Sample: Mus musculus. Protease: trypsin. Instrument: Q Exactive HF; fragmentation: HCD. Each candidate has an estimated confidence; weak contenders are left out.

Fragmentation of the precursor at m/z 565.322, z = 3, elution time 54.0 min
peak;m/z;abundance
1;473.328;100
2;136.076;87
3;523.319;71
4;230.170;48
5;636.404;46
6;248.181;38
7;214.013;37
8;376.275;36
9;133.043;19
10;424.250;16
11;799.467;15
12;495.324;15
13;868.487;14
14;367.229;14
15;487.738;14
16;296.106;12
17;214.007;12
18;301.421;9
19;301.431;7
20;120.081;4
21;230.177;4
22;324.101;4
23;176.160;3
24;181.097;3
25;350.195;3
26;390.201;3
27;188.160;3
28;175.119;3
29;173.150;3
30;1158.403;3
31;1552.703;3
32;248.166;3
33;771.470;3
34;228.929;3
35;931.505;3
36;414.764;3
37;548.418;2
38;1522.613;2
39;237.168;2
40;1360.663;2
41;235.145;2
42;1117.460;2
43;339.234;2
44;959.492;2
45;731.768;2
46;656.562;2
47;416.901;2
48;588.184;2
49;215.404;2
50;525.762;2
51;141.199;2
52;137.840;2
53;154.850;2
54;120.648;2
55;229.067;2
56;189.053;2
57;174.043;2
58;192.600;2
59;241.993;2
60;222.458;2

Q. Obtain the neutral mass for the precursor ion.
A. First m/z − 1.00728, then × 3: 1692.944 Da.

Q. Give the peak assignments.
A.
y2+	473.328
imm. Y	136.076
b3+	523.319
tag ion	230.170
b4+	636.404
y1+	376.275
imm. C(cam)	133.043
b2+	424.250
b5+	799.467
a3+	495.324
b1+	367.229
int YC(+57.02)-CO	296.106
int YC(+57.02)	324.101
a5+	771.470
a6+	931.505
y2++	237.168
a1+	339.234
b6+	959.492

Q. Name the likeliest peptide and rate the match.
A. (+229.16)-HGVIYC(+57.02)YVPK(+229.16) (confidence 99%)